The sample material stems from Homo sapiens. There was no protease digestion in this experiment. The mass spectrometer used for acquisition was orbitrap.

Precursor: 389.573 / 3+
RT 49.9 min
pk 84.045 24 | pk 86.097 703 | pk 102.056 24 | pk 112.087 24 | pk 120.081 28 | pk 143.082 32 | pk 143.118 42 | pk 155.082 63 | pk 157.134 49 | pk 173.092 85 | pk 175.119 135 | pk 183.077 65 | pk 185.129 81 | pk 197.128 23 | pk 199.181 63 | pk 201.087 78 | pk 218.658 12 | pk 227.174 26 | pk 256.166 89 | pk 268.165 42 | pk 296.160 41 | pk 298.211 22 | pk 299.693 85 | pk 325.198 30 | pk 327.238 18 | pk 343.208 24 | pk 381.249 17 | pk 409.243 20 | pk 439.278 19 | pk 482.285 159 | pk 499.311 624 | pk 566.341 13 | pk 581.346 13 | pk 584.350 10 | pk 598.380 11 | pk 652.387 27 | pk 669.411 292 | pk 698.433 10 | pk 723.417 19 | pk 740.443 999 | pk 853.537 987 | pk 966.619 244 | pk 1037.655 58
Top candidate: EAILAAVPARR 0.99
Mods: none; Molecular formula: C51H91N17O14; Backbone bonds with an ion: 8 of 10; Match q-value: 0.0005; Stretches of unproven order: P8-R10
Fragment ions:
pk 84.045 24 (imm. E-H2O) | pk 86.097 703 (imm. L/I) | pk 102.056 24 (a1) | pk 112.087 24 (imm. R-NH3) | pk 120.081 28 (none) | pk 143.082 32 (int. AA) | pk 143.118 42 (none) | pk 155.082 63 (none) | pk 157.134 49 (int. AI-CO) | pk 173.092 85 (a2) | pk 175.119 135 (y1) | pk 183.077 65 (b2-H2O) | pk 185.129 81 (int. AI) | pk 197.128 23 (int. VP) | pk 199.181 63 (int. IL-CO) | pk 201.087 78 (b2) | pk 218.658 12 (none) | pk 227.174 26 (int. IL) | pk 256.166 89 (int. LAA) | pk 268.165 42 (int. AVP) | pk 296.160 41 (b3-H2O) | pk 298.211 22 (int. AIL) | pk 299.693 85 (y5²⁺) | pk 325.198 30 (int. PAR) | pk 327.238 18 (none) | pk 343.208 24 (none) | pk 381.249 17 (none) | pk 409.243 20 (b4-H2O) | pk 439.278 19 (none) | pk 482.285 159 (y4-NH3) | pk 499.311 624 (y4) | pk 566.341 13 (none) | pk 581.346 13 (y5-NH3) | pk 584.350 10 (none) | pk 598.380 11 (y5) | pk 652.387 27 (y6-NH3) | pk 669.411 292 (y6) | pk 698.433 10 (none) | pk 723.417 19 (y7-NH3) | pk 740.443 999 (y7) | pk 853.537 987 (y8) | pk 966.619 244 (y9) | pk 1037.655 58 (y10)